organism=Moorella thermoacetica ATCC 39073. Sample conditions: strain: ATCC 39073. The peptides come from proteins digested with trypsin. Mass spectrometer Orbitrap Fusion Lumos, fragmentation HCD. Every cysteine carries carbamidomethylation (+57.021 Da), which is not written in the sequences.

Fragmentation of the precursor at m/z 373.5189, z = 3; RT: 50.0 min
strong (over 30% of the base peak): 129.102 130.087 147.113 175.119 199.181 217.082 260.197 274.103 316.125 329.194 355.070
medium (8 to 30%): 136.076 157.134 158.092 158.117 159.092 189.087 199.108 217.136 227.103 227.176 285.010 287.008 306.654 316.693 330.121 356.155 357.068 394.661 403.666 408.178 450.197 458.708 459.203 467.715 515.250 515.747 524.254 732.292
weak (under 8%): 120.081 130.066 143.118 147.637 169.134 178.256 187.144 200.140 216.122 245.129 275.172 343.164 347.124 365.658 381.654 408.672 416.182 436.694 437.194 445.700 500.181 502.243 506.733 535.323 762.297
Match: ALGSYEVTLK plus a calcium ion in place of two protons (+37.947 Da), site not determined
Certainty: tentative
Alternative assignments: nothing close
Measured neutral mass: 1117.535 Da
Ions assigned: 129.10 [y1-H2O], 130.09 [y1-NH3], 136.08 [immonium Y], 147.11 [y1], 157.13 [a2], 260.20 [y2], 458.71 [y8-H2O++], 459.20 [y8-NH3++], 467.72 [y8++], 515.25 [y9-H2O++], 515.75 [y9-NH3++], 524.25 [y9++]